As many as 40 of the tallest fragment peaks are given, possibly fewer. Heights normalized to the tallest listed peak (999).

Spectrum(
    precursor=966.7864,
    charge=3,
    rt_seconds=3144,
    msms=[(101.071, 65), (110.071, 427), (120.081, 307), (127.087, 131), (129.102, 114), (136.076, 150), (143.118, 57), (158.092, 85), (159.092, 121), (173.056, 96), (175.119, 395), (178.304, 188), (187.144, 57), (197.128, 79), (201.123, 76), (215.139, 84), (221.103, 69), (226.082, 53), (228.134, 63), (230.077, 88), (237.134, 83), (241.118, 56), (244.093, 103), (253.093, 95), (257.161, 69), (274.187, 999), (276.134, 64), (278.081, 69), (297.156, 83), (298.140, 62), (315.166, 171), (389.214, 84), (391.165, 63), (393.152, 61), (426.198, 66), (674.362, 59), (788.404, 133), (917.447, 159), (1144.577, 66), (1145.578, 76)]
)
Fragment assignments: 175.119 -> y1, 274.187 -> y2, 389.214 -> y3, 674.362 -> y5, 788.404 -> y6, 917.447 -> y7, 1144.577 -> y9, 173.056 -> b2, 230.077 -> b3, 158.092 -> y1-NH3, 257.161 -> y2-NH3, 426.198 -> b5-H2O, 187.144 -> int. LT-CO, 197.128 -> int. LT-H2O, 215.139 -> int. LT, 226.082 -> int. EN-H2O, 228.134 -> int. NI, 237.134 -> int. HV, 244.093 -> int. EN, 253.093 -> int. HD, 276.134 -> int. FQ, 101.071 -> imm. Q, 110.071 -> imm. H, 120.081 -> imm. F, 159.092 -> imm. W, 1145.578 -> y9+i
Plausible peptides:
1. GN(deam)GLTLM(ox)HVHDGTFQENIENWVDVR (probable)
Modifications: deamidation on N2 and oxidation on M7 | Formula: C125H188N36O42S | Monoisotopic mass: 2897.3403 Da | Mass error: -1.0 ppm | Explained intensity: 75% | Backbone bonds with an ion: 9 of 24 | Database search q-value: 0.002 | Order not fixed by the main ion series: G1-N2, L4-E16, N17-I18, W21-V22

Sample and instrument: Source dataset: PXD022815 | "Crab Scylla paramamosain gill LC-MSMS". Sample origin: Scylla paramamosain. Digestion protease: trypsin. The instrument in this experiment was Orbitrap Fusion Lumos; ions were fragmented by HCD.